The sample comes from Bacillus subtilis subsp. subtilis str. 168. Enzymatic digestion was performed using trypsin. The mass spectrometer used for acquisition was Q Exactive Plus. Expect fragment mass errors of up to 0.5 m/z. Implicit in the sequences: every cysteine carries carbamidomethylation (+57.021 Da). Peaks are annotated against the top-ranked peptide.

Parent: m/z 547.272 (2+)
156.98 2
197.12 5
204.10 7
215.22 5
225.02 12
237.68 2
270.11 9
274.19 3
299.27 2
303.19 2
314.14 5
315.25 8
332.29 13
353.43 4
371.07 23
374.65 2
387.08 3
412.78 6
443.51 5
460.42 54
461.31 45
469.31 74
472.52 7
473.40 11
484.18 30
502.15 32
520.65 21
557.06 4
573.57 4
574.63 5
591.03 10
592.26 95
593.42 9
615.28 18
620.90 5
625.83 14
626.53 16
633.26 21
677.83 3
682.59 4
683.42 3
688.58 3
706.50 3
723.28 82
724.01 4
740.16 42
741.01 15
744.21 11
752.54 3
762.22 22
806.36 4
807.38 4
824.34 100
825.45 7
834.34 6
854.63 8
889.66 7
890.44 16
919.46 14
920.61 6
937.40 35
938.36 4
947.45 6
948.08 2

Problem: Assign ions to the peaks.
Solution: 204.10 is y2 +GK, 332.29 is y3 +Q, 592.26 is y5 +ME, 723.28 is y6 +M, 824.34 is y7 +T, 412.78 is y7^2+, 937.40 is y8 +L, 469.31 is y8^2+, 156.98 is b2 +GV, 270.11 is b3 +L, 371.07 is b4 +T, 502.15 is b5 +M, 633.26 is b6 +M, 762.22 is b7 +E, 890.44 is b8 +Q, 947.45 is b9 +G, 314.14 is y3-H2O, 806.36 is y7-H2O, 807.38 is y7-NH3, 484.18 is b5-H2O, 615.28 is b6-H2O, 744.21 is b7-H2O, 919.46 is y8-H2O or a9, 593.42 is y5 13C, 825.45 is y7 13C, 938.36 is y8 13C

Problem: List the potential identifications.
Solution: GVLTMMEQGK [0.99]

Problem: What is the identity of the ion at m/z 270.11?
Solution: For m/z 270.11, the assignment is b3: the first 3 residues (GVL), charge 1+.

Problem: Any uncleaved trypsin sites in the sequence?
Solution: Count: 0.

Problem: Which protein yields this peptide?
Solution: Metal-sensitive transcriptional regulator (J5227_01560, A0A063XAZ7), residues 20 to 29.